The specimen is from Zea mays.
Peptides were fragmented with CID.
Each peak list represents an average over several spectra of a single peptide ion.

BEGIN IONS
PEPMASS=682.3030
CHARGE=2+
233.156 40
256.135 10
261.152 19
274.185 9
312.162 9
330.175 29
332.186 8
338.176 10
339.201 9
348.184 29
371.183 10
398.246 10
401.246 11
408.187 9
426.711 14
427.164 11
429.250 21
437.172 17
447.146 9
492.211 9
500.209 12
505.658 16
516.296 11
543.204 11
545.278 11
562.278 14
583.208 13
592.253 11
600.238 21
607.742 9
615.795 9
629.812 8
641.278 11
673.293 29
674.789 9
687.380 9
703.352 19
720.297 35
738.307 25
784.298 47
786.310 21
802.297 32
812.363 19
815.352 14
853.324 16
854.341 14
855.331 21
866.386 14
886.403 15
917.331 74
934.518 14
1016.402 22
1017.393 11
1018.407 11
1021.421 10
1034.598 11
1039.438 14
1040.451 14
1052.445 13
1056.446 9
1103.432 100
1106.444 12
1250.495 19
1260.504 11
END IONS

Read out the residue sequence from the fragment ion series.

Neutral precursor mass: 1362.591 Da, from m/z 682.3030 at charge 2+.

For the y series, read from the C-terminus and start from water plus a proton (19.018):
y ion 437.172: +418.154 = a stretch that the mass alone does not identify
y ion 600.238: +163.066 = Y
y ion 802.297: +202.059 = a gap, perhaps A + M, or C + V, or D + S
y ion 917.331: +115.034 = D
y ion 1016.402: +99.071 = V
y ion 1103.432: +87.030 = S
y ion 1250.495: +147.063 = F
Delta mass, final y ion to intact peptide (MH+): 113.10 = L/I

b fragments, read from the N-terminus, starting with one proton (1.007):
b2 261.152: +260.145 = a gap, perhaps F + L/I
b3 348.184: +87.032 = S
b5 562.278: +214.094 = a gap, perhaps D + V

Putting the steps together: LFSVD(202.059 Da)Y(418.154 Da). This is not a full sequence. Each L may be isoleucine.

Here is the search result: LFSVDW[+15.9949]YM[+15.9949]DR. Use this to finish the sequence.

Gap 202.059 -> W[+15.9949] (202.074)
Gap 418.154 -> M[+15.9949]DR (418.163)
Its calculated mass is 1362.591 Da, and the precursor gives 1362.591.

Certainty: 99%
Identified fragments: [(437.172, "y3"), (600.238, "y4"), (802.297, "y5"), (917.331, "y6"), (1016.402, "y7"), (1103.432, "y8"), (1250.495, "y9"), (261.152, "b2"), (348.184, "b3"), (562.278, "b5"), (583.208, "y4-NH3"), (738.307, "y5-CH4SO"), (784.298, "y5-H2O"), (853.324, "y6-CH4SO"), (1039.438, "y8-CH4SO"), (543.204, "y8-H2O^2"), (330.175, "b3-H2O"), (429.250, "b4-H2O"), (1056.446, "b8-H2O"), (233.156, "a2"), (673.293, "precursor-H2O^2"), (854.341, "y6-CH4SO 13C"), (1017.393, "y7 13C"), (1018.407, "y7 13C2"), (1040.451, "y8-CH4SO 13C")]